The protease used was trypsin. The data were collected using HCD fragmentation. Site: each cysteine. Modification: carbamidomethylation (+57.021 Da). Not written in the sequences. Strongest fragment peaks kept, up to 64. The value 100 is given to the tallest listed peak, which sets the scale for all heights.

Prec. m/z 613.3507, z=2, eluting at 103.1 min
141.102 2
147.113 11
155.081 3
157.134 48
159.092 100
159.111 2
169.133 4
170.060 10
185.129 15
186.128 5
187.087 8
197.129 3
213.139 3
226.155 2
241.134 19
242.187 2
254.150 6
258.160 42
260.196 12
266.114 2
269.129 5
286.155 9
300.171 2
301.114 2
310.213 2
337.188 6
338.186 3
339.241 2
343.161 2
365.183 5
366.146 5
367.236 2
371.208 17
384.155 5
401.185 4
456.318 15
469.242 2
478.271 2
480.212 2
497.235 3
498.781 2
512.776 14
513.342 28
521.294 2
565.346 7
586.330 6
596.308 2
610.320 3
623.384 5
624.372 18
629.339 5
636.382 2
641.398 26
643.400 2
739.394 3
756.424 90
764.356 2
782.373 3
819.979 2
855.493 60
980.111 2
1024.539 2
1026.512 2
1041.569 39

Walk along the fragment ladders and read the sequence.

Taking the precursor at m/z 613.3507 with its charge of 2+, we get a neutral mass of 1224.687 Da.

y fragments, read from the C-terminus, starting with one water and one proton (19.018):
y1 147.113: +128.095 = K
y2 260.196: +113.083 = L/I
y4 456.318: +196.122 = a mass that would fit P + V
y5 513.342: +57.024 = G
y6 641.398: +128.056 = Q
y7 756.424: +115.026 = D
y8 855.493: +99.069 = V
y9 1041.569: +186.076 = W
Final y -> MH+: 184.13 = a mass that would fit A + L/I

From the N-terminus, the b series, with one proton (1.007) as its origin:
b2 185.129: +184.122 = a mass that would fit A + L/I
b3 371.208: +186.079 = W

Combined: <gap 184.122>WVDQG<gap 196.122>LK. These steps give only the mass of each gap. Read L as L or I.

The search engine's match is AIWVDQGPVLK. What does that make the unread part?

184.122: AI, 184.121 by calculation
196.122: PV, 196.121 by calculation
Calculated mass 1224.687 Da; observed 1224.687 Da.

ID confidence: 0.99
Fragment assignments: immonium W at 159.09, y(7) at 756.42, y(8) at 855.49, a(2) at 157.13, internal WV-CO at 258.16, y(9) at 1041.57, y(5) at 513.34, y(6) at 641.40, y(6)-NH3 at 624.37, b(3) at 371.21, y(4) at 456.32, b(2) at 185.13, y(9)-NH3++ at 512.78, y(2) at 260.20, y(1) at 147.11, internal WV at 286.16, internal GPV at 254.15, internal WVD at 401.19, internal PV-CO at 169.13, y(7)-NH3 at 739.39, internal PV at 197.13, internal GP at 155.08, y(9)++ at 521.29, internal IW at 300.17, internal PVL at 310.21, internal GPVL at 367.24, internal DQG at 301.11, y(9)-NH3 at 1024.54, internal VDQ at 343.16, y(2)-H2O at 242.19